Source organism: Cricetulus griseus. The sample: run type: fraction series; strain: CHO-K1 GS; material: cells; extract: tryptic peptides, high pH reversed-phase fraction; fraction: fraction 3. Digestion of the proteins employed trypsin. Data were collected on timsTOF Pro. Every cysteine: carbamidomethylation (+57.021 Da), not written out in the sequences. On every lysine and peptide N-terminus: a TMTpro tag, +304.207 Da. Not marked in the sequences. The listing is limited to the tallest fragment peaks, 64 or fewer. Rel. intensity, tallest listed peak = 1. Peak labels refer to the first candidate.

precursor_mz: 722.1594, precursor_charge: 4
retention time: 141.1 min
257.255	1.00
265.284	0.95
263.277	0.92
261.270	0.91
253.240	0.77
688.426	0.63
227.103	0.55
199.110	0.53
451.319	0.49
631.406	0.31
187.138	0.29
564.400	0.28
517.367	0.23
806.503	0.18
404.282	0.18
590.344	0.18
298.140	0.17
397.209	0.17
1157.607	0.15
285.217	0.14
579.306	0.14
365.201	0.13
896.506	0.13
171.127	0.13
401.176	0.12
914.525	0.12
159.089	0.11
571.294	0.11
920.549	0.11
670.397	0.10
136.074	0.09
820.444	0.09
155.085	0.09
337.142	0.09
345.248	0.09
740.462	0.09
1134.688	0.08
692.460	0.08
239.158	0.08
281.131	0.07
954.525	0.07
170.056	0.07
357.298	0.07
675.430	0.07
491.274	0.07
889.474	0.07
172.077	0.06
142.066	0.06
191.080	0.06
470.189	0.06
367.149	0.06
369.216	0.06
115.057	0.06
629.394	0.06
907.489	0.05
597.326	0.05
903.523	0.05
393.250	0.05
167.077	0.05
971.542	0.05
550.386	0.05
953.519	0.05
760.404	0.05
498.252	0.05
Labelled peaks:
688.426  b4
451.319  y1
631.406  b3
564.400  y2
517.367  b2
806.503  y4
404.282  b1
298.140  internal PEA
397.209  internal VPEA
1157.607  b9
896.506  b6-H2O
914.525  b6
920.549  y5
1134.688  y7
692.460  y3
954.525  b7-NH3
675.430  y3-NH3
470.189  internal PEGEG
597.326  internal PEAVVT
903.523  y5-NH3
971.542  b7
953.519  b7-H2O
Best match: VLNGPEGEGVPEAVVTLNNQIK
Confidence: near certain, 99%
Mass error: -2.4 ppm
Explained intensity: 30%
Bonds covered: 13 of 21